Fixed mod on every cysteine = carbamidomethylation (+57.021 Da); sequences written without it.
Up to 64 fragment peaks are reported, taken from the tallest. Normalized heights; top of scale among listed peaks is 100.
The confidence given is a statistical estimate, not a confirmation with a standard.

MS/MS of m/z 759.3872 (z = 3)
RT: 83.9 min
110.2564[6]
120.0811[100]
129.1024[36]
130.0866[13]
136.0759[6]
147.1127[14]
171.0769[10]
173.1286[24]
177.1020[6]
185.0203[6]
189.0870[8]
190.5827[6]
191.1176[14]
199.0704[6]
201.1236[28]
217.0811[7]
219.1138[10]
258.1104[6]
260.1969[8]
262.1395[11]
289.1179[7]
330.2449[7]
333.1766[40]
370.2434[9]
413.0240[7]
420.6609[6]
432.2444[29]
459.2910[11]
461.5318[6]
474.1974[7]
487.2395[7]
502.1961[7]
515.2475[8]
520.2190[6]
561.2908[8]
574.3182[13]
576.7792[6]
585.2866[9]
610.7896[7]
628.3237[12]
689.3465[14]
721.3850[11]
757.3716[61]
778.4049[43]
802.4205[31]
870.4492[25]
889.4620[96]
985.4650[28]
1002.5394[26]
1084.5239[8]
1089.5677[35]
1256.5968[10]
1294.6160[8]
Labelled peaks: 147.1127: y1+ +K, 262.1395: y2+ +D, 333.1766: y3+ +A, 432.2444: y4+ +V, 561.2908: y5+ +E, 689.3465: y6+ +Q, 802.4205: y7+ +I, 889.4620: y8+ +S, 1002.5394: y9+ +L, 1089.5677: y10+ +S, 515.2475: b5+, 628.3237: b6+ +L, 757.3716: b7+ +E, 870.4492: b8+ +I, 985.4650: b9+ +D, 129.1024: y1-H2O+, 130.0866: y1-NH3+, 585.2866: b11-H2O++, 1256.5968: b12-H2O+, 171.0769: internal TS-H2O, 173.1286: internal SL-CO, 189.0870: internal TS, 199.0704: internal DT-H2O, 201.1236: internal SL, 217.0811: internal DT, 258.1104: internal QE
Best hit: KAEDALEIDTTSLSIQEVADK (firm, 99%)
Mods: none | Elemental formula: C96H162N24O39 | Monoisotopic mass: 2275.1431 Da | Mass error: -1.5 ppm | Backbone bonds with an ion: 15 of 20 | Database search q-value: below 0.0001 | Source protein: Cytidylate kinase (cmk, P38493) | Taxon: Bacillus subtilis | Measured neutral mass: 2275.140 Da | Order taken from the database: K1-A5

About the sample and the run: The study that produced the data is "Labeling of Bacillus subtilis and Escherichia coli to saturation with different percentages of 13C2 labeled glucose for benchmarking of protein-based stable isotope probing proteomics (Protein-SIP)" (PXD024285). Species listed for the study: Escherichia coli and Bacillus subtilis subsp. subtilis 6051-HGW. Sample details: strain: ATCC 6051; material: cells; medium: Bacillus minimal medium with glucose; treatment: glucose-2-13C labeling; dose: 0% 13C2 glucose (natural abundance). Protease: trypsin. Instrument: Q Exactive Plus; fragmentation: HCD.